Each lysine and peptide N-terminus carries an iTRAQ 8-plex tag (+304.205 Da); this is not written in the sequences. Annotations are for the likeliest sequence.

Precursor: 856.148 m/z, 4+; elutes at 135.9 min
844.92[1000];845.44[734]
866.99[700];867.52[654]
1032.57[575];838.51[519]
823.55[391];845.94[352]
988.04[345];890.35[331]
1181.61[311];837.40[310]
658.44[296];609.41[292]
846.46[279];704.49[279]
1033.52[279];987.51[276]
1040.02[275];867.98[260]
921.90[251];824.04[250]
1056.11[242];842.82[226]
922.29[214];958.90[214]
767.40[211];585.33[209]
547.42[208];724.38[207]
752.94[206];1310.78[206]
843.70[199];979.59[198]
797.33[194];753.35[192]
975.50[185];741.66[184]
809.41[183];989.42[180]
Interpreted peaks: 658.44 -> y5, 975.50 -> y8, 1032.57 -> y9, 585.33 -> y10^2, 844.92 -> y15^2, 958.90 -> y17^2, 987.51 -> y18^2, 1056.11 -> y19^2, 704.49 -> y19^3, 767.40 -> b3, 979.59 -> b5, 1181.61 -> b7, 1310.78 -> b8, 724.38 -> b9^2, 752.94 -> b10^2, 809.41 -> b11^2, 866.99 -> b12^2, 797.33 -> b18^3, 921.90 -> b22^3, 1040.02 -> b25^3, 1033.52 -> y9 iso1
Best match: FWEVISDEHGIDPTGTYHGDSDLQLER at M+1
Confidence: highly likely, 90%
Molecular formula: C144[13C]7H222N39[15N]O51
Calculated mass: 3419.6213 Da
Bonds covered: 13 of 26
Neutral mass: 3420.563 Da (M+1 peak)
Residues the ladder does not order: F1-E3, V4-I5, S6-D7, P13-Y17, D20-D22, L23-L25, E26-R27

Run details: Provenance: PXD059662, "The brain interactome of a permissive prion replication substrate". The sample under study is from Mus musculus. The protease here was trypsin. For these measurements the instrument was Orbitrap Fusion and fragmentation was done by CID. Fragment masses are of low resolution, good to about 0.5 m/z.